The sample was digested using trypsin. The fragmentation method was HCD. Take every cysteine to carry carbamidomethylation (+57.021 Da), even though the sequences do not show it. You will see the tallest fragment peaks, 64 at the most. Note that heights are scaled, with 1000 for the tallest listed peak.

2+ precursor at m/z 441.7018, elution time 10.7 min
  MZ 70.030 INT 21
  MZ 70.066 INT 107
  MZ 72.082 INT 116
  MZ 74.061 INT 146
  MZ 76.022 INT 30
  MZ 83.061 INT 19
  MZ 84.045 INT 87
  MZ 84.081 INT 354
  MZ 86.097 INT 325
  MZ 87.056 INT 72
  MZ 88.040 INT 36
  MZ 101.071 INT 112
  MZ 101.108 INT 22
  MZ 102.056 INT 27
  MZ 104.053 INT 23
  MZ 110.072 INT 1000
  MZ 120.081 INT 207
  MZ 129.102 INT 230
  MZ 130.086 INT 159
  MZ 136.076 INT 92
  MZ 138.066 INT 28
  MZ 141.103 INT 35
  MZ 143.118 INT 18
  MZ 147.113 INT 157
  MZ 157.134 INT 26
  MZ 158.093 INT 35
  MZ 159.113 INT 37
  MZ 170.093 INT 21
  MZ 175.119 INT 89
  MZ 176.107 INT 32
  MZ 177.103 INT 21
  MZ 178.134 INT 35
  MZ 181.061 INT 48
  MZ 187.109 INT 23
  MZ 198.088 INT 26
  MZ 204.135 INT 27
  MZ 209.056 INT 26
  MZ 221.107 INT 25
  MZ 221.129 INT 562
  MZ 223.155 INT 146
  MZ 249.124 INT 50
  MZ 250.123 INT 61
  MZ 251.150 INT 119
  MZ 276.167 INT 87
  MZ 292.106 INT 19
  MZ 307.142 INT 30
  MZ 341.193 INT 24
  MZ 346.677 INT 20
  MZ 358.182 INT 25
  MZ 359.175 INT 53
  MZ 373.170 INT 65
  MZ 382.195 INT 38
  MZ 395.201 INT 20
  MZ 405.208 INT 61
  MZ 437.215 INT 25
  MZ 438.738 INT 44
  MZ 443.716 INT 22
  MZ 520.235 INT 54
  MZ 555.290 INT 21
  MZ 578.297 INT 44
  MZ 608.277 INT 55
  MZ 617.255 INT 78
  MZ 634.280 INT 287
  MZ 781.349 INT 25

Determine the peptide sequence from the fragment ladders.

With a charge of 2+, the precursor at m/z 441.7018 amounts to 881.389 Da as a neutral molecule.

Here is the y series, read from the C-terminus and starting from water plus a proton (19.018):
y1 175.119: +156.101 = R
y2 276.167: +101.048 = T
y3 405.208: +129.041 = E
y4 520.235: +115.027 = D
y5 634.280: +114.045 = N
y6 781.349: +147.069 = F
Between the last y ion and the whole peptide (MH+): 101.05 = T

Peptide: TFNDETR | calculated mass: 881.388 Da.

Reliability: almost certain
Identified fragments: a1 (74.061); imm E-H2O (84.045); imm N (87.056); imm D (88.040); imm E (102.056); imm F (120.081); y1-NH3 (158.093); y1 (175.119); a2 (221.129); b2 (249.124); y2 (276.167); y3 (405.208); y4 (520.235); y5-NH3 (617.255); y5 (634.280); y6 (781.349)